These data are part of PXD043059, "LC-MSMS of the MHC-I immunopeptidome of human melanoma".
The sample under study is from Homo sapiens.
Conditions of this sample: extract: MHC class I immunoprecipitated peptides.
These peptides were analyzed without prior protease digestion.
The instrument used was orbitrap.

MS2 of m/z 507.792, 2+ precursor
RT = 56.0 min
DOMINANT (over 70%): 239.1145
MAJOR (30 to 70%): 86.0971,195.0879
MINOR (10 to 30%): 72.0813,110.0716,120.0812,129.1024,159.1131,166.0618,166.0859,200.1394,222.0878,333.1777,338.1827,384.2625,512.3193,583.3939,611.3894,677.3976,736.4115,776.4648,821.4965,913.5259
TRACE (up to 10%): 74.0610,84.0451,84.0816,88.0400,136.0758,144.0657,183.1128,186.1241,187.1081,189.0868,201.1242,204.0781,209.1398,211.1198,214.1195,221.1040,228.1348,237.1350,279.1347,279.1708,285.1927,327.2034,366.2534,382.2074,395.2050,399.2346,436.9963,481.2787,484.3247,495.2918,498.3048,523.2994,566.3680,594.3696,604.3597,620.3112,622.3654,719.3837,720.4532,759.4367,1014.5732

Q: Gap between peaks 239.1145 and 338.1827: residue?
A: The residue mass of valine (V) is 99.0684, which matches the gap of 99.0682.

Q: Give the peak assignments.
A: y1+ = 166.0859, y2+ = 279.1708, y6+ = 677.3976, y7+ = 776.4648, y8+ = 913.5259, b2+ = 239.1145, b3+ = 338.1827, b4+ = 395.2050, b5+ = 523.2994, b6+ = 622.3654, b7+ = 736.4115, y7-NH3+ = 759.4367, b2-H2O+ = 221.1040, b6-H2O+ = 604.3597, b7-NH3+ = 719.3837, a1+ = 74.0610, a2+ = 211.1198, a6+ = 594.3696, parent+ = 1014.5732, int. GK = 186.1241, int. NI-CO = 200.1394, int. HV-CO = 209.1398, int. VN = 214.1195, int. NI = 228.1348, int. HV = 237.1350, int. VGK = 285.1927, int. VNI = 327.2034, int. VGKV = 384.2625, int. GKVN = 399.2346, immonium V = 72.0813, immonium K-NH3 = 84.0816, immonium L/I = 86.0971, immonium H = 110.0716, immonium F = 120.0812

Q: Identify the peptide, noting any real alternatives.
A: {"THVGKVNIF": "99%"}

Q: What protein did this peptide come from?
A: Superkiller complex protein 8 (SKIC8, Q9GZS3), residues 125 to 133.

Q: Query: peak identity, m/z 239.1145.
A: m/z 239.1145: b2+, the first 2 residues (TH), charge 1+.

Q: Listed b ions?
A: b2, b3, b4, b5, b6 and b7.